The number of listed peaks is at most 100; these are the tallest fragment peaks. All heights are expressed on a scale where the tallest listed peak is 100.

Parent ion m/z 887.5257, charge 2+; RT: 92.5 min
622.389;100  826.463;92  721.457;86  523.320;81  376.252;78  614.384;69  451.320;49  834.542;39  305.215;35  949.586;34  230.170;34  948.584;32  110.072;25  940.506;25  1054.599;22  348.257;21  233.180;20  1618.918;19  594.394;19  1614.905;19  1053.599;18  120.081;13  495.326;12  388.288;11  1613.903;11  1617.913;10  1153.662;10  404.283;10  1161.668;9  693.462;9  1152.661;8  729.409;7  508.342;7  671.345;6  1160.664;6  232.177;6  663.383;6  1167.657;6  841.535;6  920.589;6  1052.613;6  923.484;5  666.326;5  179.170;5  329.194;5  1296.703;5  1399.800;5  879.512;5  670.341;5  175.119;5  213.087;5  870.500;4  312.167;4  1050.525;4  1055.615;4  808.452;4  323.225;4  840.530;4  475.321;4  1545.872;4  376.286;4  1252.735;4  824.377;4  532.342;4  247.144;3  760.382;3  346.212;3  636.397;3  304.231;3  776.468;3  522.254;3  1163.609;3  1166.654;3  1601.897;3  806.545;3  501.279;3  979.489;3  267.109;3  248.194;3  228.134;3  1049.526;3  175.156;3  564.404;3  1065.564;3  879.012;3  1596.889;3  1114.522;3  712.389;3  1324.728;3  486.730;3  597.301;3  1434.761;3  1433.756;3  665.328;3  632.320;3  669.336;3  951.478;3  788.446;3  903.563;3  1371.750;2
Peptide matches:
1. (tmtpro)-AFVVLNPDYK(tmtpro), firm
Monoisotopic mass: 1773.0322 Da
Precursor mass error: +2.6 ppm
Explained intensity: 71%
Cleavages seen: 9 of 9
Protein: Acyl-coenzyme A synthetase ACSM3, mitochondrial (ACSM3, Q53FZ2)
Residues: 522-531
Protein's organism: Homo sapiens
Peak identities: immonium F (120.08); int(PD) (213.09); int(LN) (228.13); int(FV) (247.14); cleaved tag (305.22); int(FVV) (346.21); a1 (348.26); b1 (376.25); y1 (451.32); a2 (495.33); b2 (523.32); a3 (594.39); y2 (614.38); b3 (622.39); a4 (693.46); y3-NH3 (712.39); b4 (721.46); y3 (729.41); a5 (806.55); y4-H2O (808.45); y4 (826.46); b5 (834.54); precursor-NH3 2+ (879.01); precursor-NH3 2+ isotope (879.51); a6 (920.59); y5-NH3 (923.48); y5 (940.51); b6 (948.58); b6 isotope (949.59); y6 (1053.60); y6 isotope (1054.60); y7 (1152.66); y7 isotope (1153.66); b8 (1160.66)
Likely interfering peptide: (tmtpro)-M(ox)EDQFAALHENPDIIIATPGR (3+), giving y1 (175.12); y3 (329.19); y5 (501.28); b4 (824.38); y8 (840.53); y10 (1052.61); y11 (1166.65)

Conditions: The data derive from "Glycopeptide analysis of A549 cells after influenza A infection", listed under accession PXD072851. Sample details: organism: Homo sapiens; influenza A virus; strain: A549; material: cells; fraction: F14. Enzyme used for proteolysis: trypsin. Fragmentation was carried out by HCD.